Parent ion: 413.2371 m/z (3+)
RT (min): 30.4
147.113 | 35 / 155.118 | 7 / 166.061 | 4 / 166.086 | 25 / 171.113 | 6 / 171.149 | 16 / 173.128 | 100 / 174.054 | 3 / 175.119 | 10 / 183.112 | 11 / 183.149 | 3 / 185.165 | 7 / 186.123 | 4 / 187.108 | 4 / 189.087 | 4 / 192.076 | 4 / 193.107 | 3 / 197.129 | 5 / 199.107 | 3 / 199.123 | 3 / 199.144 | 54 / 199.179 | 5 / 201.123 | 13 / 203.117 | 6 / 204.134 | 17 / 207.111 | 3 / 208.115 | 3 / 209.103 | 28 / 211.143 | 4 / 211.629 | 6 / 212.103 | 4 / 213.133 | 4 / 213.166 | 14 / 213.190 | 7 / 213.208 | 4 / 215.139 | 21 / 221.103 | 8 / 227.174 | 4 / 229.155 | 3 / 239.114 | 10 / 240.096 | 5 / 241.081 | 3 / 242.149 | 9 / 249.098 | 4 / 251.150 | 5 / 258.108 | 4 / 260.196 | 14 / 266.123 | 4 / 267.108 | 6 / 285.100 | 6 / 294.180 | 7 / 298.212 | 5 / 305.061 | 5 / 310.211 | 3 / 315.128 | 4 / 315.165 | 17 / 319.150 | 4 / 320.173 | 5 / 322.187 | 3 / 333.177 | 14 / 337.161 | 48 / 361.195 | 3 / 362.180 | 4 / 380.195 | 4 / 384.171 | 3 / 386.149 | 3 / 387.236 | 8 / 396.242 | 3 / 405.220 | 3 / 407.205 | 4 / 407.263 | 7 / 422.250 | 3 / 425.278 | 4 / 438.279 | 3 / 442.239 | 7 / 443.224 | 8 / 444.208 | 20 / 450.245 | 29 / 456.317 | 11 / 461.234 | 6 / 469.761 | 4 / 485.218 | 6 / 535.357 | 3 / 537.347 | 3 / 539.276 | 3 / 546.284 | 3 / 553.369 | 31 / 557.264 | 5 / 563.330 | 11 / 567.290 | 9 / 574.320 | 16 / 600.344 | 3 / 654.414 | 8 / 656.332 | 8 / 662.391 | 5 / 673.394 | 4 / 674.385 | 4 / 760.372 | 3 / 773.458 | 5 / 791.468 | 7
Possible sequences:
* SLVM[Oxidation]HTPPVLK - 0.99
Mods: oxidation on M4 | Molecular formula: C56H96N14O15S | Intensity explained: 30% | Bond coverage: 8 of 10 | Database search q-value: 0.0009 | Taxon: Homo sapiens | Observed mass: 1236.689 Da | Residues whose order the peaks leave open: S1-L2, P8-V9
Matched peaks:
  147.113 y1+
  173.128 a2+
  183.112 b2-H2O+
  201.123 b2+
  260.196 y2+
  294.180 PPV internal
  310.211 PVL internal
  384.171 VM[Oxidation]H internal
  386.149 M[Oxidation]HT internal
  387.236 y7-H2O++
  396.242 y7++
  407.263 PPVL internal
  456.317 y4+
  469.761 y8++
  485.218 VM[Oxidation]HT internal
  553.369 y5+
  654.414 y6+
  773.458 y7-H2O+

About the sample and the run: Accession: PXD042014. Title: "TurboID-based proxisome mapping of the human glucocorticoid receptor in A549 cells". The analysed material came from Homo sapiens. Digested with trypsin. Mass spectrometer: Q Exactive HF. Fragmentation method: HCD.